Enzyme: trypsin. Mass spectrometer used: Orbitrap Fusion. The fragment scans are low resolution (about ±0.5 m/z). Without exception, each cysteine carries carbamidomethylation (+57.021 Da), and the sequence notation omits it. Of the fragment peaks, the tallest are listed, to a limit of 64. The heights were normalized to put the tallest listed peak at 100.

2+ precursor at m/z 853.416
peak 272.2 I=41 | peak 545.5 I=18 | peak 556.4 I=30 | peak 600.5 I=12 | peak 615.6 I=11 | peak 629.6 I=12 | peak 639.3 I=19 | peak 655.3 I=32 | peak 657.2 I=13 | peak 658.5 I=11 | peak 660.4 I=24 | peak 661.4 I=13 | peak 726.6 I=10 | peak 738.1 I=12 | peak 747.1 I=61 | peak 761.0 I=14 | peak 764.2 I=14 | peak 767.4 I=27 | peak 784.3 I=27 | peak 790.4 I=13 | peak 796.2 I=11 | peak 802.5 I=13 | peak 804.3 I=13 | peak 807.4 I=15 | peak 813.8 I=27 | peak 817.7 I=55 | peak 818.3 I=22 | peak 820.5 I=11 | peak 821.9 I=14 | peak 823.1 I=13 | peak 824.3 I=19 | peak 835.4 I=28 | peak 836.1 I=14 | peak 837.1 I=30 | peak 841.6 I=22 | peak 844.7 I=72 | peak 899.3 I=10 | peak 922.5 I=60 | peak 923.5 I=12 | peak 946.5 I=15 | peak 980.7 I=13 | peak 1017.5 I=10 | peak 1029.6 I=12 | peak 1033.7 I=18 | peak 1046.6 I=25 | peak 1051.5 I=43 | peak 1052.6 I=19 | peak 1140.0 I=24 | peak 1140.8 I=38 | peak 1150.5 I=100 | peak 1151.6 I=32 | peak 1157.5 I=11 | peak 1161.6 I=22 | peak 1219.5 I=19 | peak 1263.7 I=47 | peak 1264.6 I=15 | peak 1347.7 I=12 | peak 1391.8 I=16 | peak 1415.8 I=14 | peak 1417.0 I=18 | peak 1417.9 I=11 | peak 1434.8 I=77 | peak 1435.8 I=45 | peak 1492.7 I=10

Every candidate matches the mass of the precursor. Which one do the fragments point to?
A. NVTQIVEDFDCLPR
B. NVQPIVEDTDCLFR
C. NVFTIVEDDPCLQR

A, that is, NVTQIVEDFDCLPR. Looking at matched b and y ions, we get 19 for A, 3 for B and 4 for C.

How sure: 0.99
Annotation: [(1150.5, "y9"), (1434.8, "b12"), (844.7, "precursor-18^2"), (747.1, "y12^2"), (922.5, "y7"), (1263.7, "y10"), (1435.8, "b12 isotope"), (1051.5, "y8"), (272.2, "y2"), (1151.6, "y9 isotope"), (655.3, "b6"), (556.4, "b5"), (767.4, "b7-17"), (1046.6, "b9"), (660.4, "y5"), (1161.6, "b10"), (1052.6, "y8 isotope"), (545.5, "y4"), (1391.8, "y11"), (807.4, "y6"), (1264.6, "y10 isotope"), (661.4, "y5 isotope"), (790.4, "y6-17"), (923.5, "y7 isotope"), (1029.6, "b9-17"), (1492.7, "y12")]